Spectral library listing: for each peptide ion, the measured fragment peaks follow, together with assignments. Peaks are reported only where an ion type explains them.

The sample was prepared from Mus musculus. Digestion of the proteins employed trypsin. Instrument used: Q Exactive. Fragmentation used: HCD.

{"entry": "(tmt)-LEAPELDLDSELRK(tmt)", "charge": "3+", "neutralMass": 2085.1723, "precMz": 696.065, "x": [189.087, 199.108, 201.124, 217.082, 227.103, 229.119, 230.171, 298.140, 315.259, 323.234, 343.255, 376.276, 422.267, 431.272, 444.303, 455.214, 472.297, 543.335, 545.328, 628.434, 645.462, 659.383, 741.433, 769.431, 772.429, 772.932, 807.950, 844.508, 861.536, 863.965, 882.512, 959.537, 997.541, 1089.645, 1225.649, 1226.659, 1543.842, 1544.854], "h": [4, 5, 3, 5, 9, 5, 100, 4, 15, 35, 22, 31, 3, 63, 9, 9, 49, 31, 30, 10, 5, 6, 3, 18, 8, 11, 6, 3, 8, 3, 3, 4, 20, 3, 4, 5, 3, 5], "assignment": ["SE-CO internal", "PE-CO internal", "LD-CO internal", "SE internal", "PE internal", "LD internal", "intact tag", "EAP internal", "a1", "y3²⁺", "b1", "y1", "y5-H2O²⁺", "y5²⁺", "a2", "PELD internal", "b2", "b3", "y7²⁺", "y3-NH3", "y3", "y9²⁺", "a5", "b5", "y11²⁺", "y11²⁺ iso1", "y12²⁺", "y5-NH3", "y5", "y13-NH3²⁺", "b6", "y6-NH3", "b7", "y7", "b9", "b9 iso1", "y11", "y11 iso1"]}
Confidence: confident, 99%

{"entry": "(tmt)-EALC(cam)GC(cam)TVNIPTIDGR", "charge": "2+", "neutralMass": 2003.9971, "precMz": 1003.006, "x": [133.043, 157.109, 158.093, 175.119, 181.098, 199.108, 215.114, 230.171, 232.141, 330.141, 331.218, 347.167, 359.213, 402.256, 427.220, 430.250, 515.340, 543.335, 658.352, 675.368, 703.364, 760.386, 771.435, 885.480, 892.417, 920.411, 1021.463, 1234.572, 1347.656], "h": [2, 2, 11, 11, 7, 2, 10, 78, 100, 3, 26, 2, 53, 12, 6, 45, 9, 24, 31, 3, 11, 8, 7, 3, 3, 5, 6, 10, 7], "assignment": ["C(cam) immonium", "y1-H2O", "y1-NH3", "y1", "PT-H2O internal", "PT internal", "y2-NH3", "intact tag", "y2", "y3-NH3", "a1", "y3", "b1", "a2", "PTID internal", "b2", "a3", "b3", "y6", "a4", "b4", "b5", "y7", "y8", "a6", "b6", "b7", "b9", "b10"]}
Confidence: confident, 99%

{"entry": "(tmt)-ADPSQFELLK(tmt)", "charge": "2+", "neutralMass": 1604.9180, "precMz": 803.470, "x": [101.071, 102.056, 120.081, 167.082, 185.092, 213.088, 230.170, 273.212, 277.119, 295.140, 301.208, 313.151, 376.276, 416.235, 460.221, 489.360, 589.259, 602.445, 700.382, 702.343, 728.378, 731.488, 847.452, 875.447, 878.555, 1004.489, 1005.495, 1117.576, 1190.699, 1191.703, 1230.657], "h": [2, 1, 7, 1, 2, 1, 67, 15, 2, 3, 22, 4, 35, 100, 1, 16, 2, 10, 3, 2, 5, 5, 1, 3, 5, 6, 7, 4, 11, 15, 2], "assignment": ["Q immonium", "E immonium", "F immonium", "PS-H2O internal", "PS internal", "DP internal", "intact tag", "a1", "FE internal", "PSQ-H2O internal", "b1", "PSQ internal", "y1", "b2", "PSQF internal", "y2", "PSQFE internal", "y3", "a5", "PSQFEL internal", "b5", "y4", "a6", "b6", "y5", "b7", "b7 iso1", "b8", "y8", "y8 iso1", "b9"]}
Confidence: confident, 99%